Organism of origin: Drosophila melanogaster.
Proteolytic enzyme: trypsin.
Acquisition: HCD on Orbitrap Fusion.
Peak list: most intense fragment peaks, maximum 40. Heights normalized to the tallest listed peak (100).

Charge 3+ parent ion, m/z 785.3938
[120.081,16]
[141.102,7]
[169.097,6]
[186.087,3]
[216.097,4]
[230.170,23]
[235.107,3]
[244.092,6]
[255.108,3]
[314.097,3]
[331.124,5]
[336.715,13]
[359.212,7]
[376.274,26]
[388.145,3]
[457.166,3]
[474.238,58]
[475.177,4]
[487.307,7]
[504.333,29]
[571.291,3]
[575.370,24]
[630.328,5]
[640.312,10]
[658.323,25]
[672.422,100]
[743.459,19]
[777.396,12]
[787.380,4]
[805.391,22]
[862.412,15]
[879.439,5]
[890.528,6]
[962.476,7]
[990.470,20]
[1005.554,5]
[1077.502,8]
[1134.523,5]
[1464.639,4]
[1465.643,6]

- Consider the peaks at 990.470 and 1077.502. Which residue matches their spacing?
  The interval measures 87.032 and matches serine (S), residue mass 87.032.

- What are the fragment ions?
  y1 +K[+229.1629] = 376.274, y2 +Q = 504.333, y3 +A = 575.370, y4 +P = 672.422, y4++ = 336.715, y5 +A = 743.459, y6 +F = 890.528, y7 +D = 1005.554, b1 +[+229.1629]-E = 359.212, b2 +D = 474.238, b3 +P = 571.291, b4 +S = 658.323, b5 +F = 805.391, b6 +G = 862.412, b7 +Q = 990.470, b8 +S = 1077.502, b9 +G = 1134.523, b12 +SQD = 1464.639, y2-NH3 = 487.307, y10-H2O++ = 630.328, b4-H2O = 640.312, b5-H2O = 787.380, a5 = 777.396, a7 = 962.476, internal-AP-CO = 141.102, internal-AP = 169.097, internal-GQ = 186.087, internal-QS = 216.097, internal-SF = 235.107, internal-QD = 244.092, internal-SQD = 331.124, internal-GSQD = 388.145, imm F = 120.081, tag ion = 230.170, b12 iso1 = 1465.643

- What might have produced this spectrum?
  [+229.1629]-EDPSFGQSGSQDFAPAQK[+229.1629]
Posterior probability: 0.99

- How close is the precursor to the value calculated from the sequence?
  By calculation the m/z is 785.3937, which means an error of +0.2 ppm.

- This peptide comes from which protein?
  Carnitine O-Acetyl-Transferase, isoform A (CRAT, Q9VI16), residues 395 to 412; the same sequence is also encoded elsewhere (other genes: 1).